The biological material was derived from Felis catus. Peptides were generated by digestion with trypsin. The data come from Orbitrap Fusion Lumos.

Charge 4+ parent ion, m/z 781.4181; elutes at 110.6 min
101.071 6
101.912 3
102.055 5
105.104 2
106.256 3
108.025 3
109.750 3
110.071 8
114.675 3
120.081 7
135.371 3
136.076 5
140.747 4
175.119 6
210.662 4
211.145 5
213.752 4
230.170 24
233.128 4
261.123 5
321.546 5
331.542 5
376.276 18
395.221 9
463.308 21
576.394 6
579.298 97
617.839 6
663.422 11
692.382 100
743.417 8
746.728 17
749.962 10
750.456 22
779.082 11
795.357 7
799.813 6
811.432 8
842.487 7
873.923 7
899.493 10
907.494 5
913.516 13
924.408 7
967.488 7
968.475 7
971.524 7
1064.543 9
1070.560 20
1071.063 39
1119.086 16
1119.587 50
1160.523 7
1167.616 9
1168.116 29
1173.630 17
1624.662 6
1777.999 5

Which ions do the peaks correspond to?
376.276 y1
463.308 y2
576.394 y3
663.422 y4
750.456 y5
913.516 y6
1173.630 y8
1070.560 y14++
1119.086 y15++
1167.616 y16++
579.298 b3
692.382 b4
211.145 int IP
233.128 int PY-CO
261.123 int PY
967.488 int PMDEK[TMT6plex]H
102.055 imm E
110.071 imm H
120.081 imm F
136.076 imm Y
230.170 intact tag
1071.063 y14++ isotope

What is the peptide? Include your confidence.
{"[TMT6plex]-SFDIPPPPMDEK[TMT6plex]HPYYSSISK[TMT6plex]": "99%"}